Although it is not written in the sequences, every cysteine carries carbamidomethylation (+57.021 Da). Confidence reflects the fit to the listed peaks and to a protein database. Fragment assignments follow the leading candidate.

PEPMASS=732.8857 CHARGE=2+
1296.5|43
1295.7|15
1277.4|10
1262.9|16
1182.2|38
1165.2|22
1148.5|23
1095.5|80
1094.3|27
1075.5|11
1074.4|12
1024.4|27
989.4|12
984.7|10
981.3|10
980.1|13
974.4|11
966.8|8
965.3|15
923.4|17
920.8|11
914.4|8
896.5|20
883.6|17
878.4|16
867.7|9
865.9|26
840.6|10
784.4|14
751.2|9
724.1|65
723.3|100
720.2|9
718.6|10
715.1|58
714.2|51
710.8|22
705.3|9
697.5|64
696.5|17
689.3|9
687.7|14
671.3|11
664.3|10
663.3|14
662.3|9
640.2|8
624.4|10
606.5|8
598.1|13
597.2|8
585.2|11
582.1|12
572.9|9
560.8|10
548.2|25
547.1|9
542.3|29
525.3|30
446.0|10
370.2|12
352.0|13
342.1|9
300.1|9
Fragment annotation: 300.1 y2 | 342.1 a4 | 352.0 b4-H2O | 370.2 b4 | 542.3 y4 | 548.2 y9 2+ | 582.1 b6 | 663.3 b7-H2O | 671.3 y5 | 697.5 y12 2+ | 784.4 y6 | 883.6 y7 | 923.4 b9 | 1095.5 y9 | 1148.5 b11-NH3 | 1182.2 y10 | 1296.5 y11
Shortlist:
1) APNSPDVLEIEFK(+6.02) (99%)
Molecular formula: C60[13C]6H103N15O22; Source protein: Argininosuccinate synthase (Ass1, P16460); Taxon: Mus musculus; Observed mass: 1463.757 Da; Order not shown by the fragments: P5-D6, I10-E11, F12-K13

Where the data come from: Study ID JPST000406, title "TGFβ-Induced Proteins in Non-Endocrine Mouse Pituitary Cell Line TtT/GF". Biological source: Mus musculus. Sample details: strain: TtT/GF; material: cultured cells; silac mix: vehicle (light) and TGFβ (heavy); fraction: fraction 3. Protease used: trypsin. The spectra were recorded on LTQ Orbitrap. MS2 resolution: low (0.5 m/z tolerance).